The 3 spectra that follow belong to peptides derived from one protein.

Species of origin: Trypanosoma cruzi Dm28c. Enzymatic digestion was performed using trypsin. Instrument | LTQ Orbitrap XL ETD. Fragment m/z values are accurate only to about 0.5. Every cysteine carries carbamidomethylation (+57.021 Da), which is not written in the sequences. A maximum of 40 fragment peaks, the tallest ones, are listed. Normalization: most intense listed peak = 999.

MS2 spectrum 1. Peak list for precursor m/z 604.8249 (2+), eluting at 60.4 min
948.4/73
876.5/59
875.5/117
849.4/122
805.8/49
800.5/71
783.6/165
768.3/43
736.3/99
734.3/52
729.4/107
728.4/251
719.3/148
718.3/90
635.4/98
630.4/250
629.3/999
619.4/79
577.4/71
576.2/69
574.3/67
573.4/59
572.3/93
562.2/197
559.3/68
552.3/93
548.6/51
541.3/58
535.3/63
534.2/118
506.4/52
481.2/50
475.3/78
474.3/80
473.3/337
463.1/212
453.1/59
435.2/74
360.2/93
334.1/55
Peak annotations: [(360.2, "y3+"), (473.3, "y4+"), (572.3, "y5+"), (629.3, "y6+"), (728.4, "y7+"), (875.5, "y8+"), (334.1, "b3+"), (481.2, "b4+"), (736.3, "b7+"), (849.4, "b8+"), (463.1, "b4-H2O+"), (562.2, "b5-H2O+"), (619.4, "b6-H2O+"), (718.3, "b7-H2O+"), (453.1, "a4+"), (474.3, "y4+ M+1"), (630.4, "y6+ M+1"), (729.4, "y7+ M+1"), (876.5, "y8+ M+1")]
Suggested sequence: EGFFVGVLNAR
Assignment confidence: 0.99

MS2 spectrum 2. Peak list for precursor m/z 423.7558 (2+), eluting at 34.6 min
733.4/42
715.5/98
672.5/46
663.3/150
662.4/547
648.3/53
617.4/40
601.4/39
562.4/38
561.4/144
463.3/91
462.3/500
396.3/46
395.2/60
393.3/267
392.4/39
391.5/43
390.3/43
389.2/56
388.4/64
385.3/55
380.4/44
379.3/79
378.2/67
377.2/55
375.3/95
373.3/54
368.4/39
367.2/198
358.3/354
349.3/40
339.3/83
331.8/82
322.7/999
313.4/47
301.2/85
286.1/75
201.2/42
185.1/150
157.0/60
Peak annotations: [(375.3, "y3+"), (462.3, "y4+"), (561.4, "y5+"), (662.4, "y6+"), (331.8, "y6++"), (733.4, "y7+"), (185.1, "b2+"), (286.1, "b3+"), (385.3, "b4+"), (672.5, "b7+"), (322.7, "y6-H2O++"), (715.5, "y7-H2O+"), (358.3, "y7-H2O++ or y3-NH3+"), (367.2, "b4-H2O+ or y7++"), (463.3, "y4+ M+1"), (562.4, "y5+ M+1"), (663.3, "y6+ M+1")]
Suggested sequence: IATVSSLR
Assignment confidence: 0.99

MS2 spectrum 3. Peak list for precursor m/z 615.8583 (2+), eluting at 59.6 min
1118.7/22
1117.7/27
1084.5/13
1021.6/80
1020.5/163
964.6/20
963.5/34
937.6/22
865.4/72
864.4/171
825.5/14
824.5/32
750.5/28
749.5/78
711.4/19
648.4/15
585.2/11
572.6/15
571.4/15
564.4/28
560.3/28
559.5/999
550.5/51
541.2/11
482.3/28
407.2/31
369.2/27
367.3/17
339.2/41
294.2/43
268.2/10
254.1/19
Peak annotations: [(294.2, "y2+"), (407.2, "y3+"), (749.5, "y6+"), (864.4, "y7+"), (963.5, "y8+"), (1020.5, "y9+"), (1117.7, "y10+"), (559.5, "y10++"), (268.2, "b3+"), (482.3, "b5+"), (711.4, "b7+"), (824.5, "b8+"), (937.6, "b9+"), (550.5, "y10-H2O++"), (339.2, "a4+"), (750.5, "y6+ M+1"), (825.5, "b8+ M+1"), (865.4, "y7+ M+1"), (964.6, "y8+ M+1"), (1021.6, "y9+ M+1"), (1118.7, "y10+ M+1")]
Suggested sequence: LPGVDTQLLFK
Assignment confidence: 0.99

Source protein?
AB hydrolase-1 domain-containing protein (TCDM_00679, V5BBC2).

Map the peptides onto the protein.
IATVSSLR (59-66), EGFFVGVLNAR (163-173), LPGVDTQLLFK (293-303).

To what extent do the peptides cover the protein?
They cover 7% of the protein, 30 of its 427 residues.